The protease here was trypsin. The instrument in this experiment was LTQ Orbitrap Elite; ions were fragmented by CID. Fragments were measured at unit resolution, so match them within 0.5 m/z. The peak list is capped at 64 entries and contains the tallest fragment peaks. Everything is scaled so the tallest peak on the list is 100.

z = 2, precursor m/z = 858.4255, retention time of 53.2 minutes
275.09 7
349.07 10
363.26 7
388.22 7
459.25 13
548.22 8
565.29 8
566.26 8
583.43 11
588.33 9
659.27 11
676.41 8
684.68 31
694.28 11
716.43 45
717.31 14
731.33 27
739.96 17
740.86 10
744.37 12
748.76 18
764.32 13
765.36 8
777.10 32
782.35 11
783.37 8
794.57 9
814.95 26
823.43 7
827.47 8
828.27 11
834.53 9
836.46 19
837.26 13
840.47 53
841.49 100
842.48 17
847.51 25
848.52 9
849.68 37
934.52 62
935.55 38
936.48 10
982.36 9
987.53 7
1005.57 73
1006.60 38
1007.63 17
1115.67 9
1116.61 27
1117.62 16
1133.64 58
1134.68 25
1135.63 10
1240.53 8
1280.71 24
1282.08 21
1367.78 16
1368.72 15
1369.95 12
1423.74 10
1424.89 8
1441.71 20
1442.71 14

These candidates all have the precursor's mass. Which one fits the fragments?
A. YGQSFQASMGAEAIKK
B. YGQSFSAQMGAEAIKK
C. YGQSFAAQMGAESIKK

Answer: A

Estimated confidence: 0.99
What each peak is: 275.09 y2 | 349.07 b3 | 388.22 y3 | 565.29 b5-H2O | 583.43 b5 | 588.33 y5 | 684.68 y13(2+) | 694.28 b6-NH3 | 716.43 y7 | 717.31 y7 13C | 764.32 b7-H2O | 777.10 y15(2+) | 782.35 b7 | 847.51 y8 | 848.52 y8 13C | 849.68 precursor-H2O(2+) | 934.52 y9 | 935.55 y9 13C | 982.36 b9-H2O | 987.53 y10-H2O | 1005.57 y10 | 1006.60 y10 13C | 1116.61 y11-NH3 | 1117.62 y11-NH3 13C | 1133.64 y11 | 1134.68 y11 13C | 1240.53 b12-NH3 | 1280.71 y12 | 1367.78 y13 | 1368.72 y13 13C | 1423.74 b14-H2O | 1424.89 b14-H2O 13C | 1441.71 b14 | 1442.71 b14 13C